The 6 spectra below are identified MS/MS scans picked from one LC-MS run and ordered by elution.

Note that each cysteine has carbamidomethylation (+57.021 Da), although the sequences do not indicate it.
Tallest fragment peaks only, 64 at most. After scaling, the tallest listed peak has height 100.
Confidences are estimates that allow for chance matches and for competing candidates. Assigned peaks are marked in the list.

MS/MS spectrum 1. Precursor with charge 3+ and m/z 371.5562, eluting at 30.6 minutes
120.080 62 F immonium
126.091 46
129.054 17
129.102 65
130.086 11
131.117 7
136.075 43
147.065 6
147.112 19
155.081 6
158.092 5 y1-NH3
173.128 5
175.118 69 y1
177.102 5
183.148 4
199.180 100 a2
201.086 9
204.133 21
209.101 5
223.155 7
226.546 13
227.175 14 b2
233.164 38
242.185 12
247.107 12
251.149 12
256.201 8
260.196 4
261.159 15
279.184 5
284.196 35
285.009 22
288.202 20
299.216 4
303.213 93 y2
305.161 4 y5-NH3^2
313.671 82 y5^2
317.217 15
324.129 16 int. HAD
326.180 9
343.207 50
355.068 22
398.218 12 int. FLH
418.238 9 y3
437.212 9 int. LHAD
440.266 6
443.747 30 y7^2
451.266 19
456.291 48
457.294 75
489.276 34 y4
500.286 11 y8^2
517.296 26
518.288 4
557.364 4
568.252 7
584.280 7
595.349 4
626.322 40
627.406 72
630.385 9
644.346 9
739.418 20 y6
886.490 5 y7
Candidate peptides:
1) LIFLHADKR - 0.99
Modifications: none
Molecular formula: C52H85N15O12
Error: -3.1 ppm
Observed mass: 1111.647 Da

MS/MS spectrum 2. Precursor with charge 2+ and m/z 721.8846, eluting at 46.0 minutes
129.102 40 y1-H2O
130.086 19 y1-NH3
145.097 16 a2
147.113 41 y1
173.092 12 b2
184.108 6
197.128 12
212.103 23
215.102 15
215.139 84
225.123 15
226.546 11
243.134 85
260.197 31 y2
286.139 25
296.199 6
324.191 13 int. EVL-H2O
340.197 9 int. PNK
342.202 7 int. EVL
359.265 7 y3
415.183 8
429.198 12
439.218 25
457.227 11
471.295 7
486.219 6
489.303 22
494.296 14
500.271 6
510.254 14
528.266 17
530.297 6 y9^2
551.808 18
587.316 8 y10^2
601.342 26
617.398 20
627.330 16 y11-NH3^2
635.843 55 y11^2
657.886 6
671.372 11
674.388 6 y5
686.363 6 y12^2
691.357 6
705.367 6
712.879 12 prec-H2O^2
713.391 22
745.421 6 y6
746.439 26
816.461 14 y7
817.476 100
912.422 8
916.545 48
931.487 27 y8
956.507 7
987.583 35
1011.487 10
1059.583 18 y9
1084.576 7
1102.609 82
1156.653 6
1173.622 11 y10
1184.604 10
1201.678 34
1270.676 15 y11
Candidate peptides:
1) ATPNKDAAWEVLK - 0.99
Modifications: none
Molecular formula: C65H103N17O20
Error: -1.3 ppm
Observed mass: 1441.755 Da

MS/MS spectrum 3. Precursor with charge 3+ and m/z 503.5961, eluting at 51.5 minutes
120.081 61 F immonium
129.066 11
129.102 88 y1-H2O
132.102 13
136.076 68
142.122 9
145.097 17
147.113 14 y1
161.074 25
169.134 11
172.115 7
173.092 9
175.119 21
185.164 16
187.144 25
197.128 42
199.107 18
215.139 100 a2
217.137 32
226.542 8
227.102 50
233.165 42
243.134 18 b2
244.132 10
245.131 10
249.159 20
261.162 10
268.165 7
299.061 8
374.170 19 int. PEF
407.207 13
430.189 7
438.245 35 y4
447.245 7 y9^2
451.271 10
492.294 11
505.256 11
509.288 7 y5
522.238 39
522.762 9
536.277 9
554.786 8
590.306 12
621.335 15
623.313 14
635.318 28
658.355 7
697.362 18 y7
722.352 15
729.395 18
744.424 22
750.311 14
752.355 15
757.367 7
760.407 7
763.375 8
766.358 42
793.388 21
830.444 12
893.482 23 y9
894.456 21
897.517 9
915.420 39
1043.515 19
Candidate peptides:
1) EIPEFPVSTAPGHK - 0.90
Modifications: none
Molecular formula: C69H105N17O21
Error: -0.4 ppm
Observed mass: 1507.766 Da
Looks chimeric with: GMYIKYEGDIYR/3 at m/z 503.25, with 175.119: y1 | 623.313: y5 | 752.355: y6 | 915.420: y7 | 1043.515: y8

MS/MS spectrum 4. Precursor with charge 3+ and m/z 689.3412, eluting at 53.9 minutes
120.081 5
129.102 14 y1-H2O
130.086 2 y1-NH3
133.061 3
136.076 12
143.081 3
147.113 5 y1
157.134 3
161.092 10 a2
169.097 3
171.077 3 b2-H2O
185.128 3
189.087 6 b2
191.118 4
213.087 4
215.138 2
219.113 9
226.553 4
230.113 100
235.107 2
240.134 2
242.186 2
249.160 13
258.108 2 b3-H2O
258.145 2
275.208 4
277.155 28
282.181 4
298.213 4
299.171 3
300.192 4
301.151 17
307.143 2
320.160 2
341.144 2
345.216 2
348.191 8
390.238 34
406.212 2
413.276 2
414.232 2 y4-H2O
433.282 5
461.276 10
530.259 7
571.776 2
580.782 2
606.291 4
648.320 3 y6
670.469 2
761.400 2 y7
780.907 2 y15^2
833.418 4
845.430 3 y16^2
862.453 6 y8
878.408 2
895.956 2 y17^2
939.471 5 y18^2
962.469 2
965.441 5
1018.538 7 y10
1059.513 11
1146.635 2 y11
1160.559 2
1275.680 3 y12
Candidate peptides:
1) TSSTEDAVEKGVTLSEEGVK - 0.99
Modifications: none
Molecular formula: C85H144N22O37
Error: -2.2 ppm
Observed mass: 2065.002 Da

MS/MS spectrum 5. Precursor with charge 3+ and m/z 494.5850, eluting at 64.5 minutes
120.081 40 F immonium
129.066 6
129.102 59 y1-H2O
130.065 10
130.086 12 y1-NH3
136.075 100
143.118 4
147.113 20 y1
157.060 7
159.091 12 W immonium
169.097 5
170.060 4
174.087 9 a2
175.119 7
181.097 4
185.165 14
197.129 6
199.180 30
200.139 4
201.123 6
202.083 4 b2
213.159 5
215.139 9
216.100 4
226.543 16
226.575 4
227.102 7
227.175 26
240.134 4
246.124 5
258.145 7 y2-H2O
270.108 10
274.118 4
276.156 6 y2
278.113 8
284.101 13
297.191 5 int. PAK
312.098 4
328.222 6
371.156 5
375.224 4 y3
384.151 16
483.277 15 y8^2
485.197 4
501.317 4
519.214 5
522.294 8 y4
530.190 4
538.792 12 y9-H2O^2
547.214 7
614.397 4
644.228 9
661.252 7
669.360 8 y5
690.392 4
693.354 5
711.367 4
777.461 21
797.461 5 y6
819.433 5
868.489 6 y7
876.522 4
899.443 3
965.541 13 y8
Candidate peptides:
1) NSWEPAKFFVEK - 0.99
Modifications: none
Molecular formula: C71H100N16O19
Error: -1.3 ppm
Observed mass: 1480.733 Da

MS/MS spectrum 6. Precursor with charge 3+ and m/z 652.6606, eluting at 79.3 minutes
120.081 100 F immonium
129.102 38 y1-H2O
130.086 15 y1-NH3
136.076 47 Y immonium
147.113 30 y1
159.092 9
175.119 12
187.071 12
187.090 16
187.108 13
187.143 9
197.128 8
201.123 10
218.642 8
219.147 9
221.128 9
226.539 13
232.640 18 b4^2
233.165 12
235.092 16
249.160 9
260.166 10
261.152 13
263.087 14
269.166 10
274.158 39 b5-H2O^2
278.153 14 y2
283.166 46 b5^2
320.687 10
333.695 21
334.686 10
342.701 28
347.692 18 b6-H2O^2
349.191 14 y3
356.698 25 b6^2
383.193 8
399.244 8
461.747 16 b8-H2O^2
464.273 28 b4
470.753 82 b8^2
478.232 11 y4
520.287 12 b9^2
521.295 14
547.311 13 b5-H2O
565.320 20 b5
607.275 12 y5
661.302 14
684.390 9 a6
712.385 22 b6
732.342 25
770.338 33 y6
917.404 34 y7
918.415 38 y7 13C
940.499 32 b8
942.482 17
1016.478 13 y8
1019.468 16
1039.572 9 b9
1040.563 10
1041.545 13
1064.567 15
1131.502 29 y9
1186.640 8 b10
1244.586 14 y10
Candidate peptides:
1) RIGHTFIDVFYEEAMK - 0.99
Modifications: none
Molecular formula: C90H134N22O25S
Error: -0.6 ppm
Observed mass: 1954.960 Da

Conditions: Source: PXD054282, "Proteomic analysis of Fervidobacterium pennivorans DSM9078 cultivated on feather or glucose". Material from Fervidobacterium pennivorans DSM 9078 was analysed. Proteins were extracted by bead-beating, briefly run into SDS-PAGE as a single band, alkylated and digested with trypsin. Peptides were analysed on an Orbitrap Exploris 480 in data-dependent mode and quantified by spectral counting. Sample details: strain: DSM 9078; genome: CP003260. Proteins were subjected to digestion with trypsin. These spectra were measured on Orbitrap Exploris 480.